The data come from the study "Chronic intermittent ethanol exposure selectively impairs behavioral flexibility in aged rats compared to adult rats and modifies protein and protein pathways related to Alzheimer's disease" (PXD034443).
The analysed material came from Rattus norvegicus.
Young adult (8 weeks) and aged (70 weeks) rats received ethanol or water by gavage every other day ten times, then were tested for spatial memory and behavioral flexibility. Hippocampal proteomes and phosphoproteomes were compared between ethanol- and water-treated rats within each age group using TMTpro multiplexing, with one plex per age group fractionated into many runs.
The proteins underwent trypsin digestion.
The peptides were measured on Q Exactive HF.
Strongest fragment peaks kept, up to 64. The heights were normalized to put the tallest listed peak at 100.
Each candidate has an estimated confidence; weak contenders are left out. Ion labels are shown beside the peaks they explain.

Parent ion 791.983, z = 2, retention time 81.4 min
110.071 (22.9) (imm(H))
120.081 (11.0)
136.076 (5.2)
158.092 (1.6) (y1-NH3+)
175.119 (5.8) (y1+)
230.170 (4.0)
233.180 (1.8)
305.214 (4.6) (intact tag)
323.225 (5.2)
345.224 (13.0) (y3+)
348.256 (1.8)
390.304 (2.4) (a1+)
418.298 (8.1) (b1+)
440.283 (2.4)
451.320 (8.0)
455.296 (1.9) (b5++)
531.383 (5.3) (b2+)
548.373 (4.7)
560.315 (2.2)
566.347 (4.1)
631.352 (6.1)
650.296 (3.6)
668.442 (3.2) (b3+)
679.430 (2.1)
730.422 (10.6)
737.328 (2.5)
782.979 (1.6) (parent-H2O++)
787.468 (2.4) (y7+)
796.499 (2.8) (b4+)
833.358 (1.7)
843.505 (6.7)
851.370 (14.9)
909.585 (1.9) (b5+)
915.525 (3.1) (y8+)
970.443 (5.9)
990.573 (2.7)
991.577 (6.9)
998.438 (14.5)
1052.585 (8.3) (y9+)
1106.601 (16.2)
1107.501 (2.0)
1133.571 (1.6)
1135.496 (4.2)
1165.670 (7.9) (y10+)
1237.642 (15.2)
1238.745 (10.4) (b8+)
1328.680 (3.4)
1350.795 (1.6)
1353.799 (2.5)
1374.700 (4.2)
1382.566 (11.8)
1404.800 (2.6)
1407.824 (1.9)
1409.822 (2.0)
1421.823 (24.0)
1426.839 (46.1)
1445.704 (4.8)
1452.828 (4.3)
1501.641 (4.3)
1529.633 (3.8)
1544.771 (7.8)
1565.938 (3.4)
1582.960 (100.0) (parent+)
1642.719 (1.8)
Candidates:
1. (+304.21)-LIHQLLTDIGR, 99%
Chemical formula: C65[13C]7H124N18[15N]2O19
Explained intensity: 41%
Bonds covered: 7 of 10
Protein's organism: Rattus norvegicus
Neutral mass: 1581.951 Da
Order not fixed by the main ion series: L6-D8, I9-G10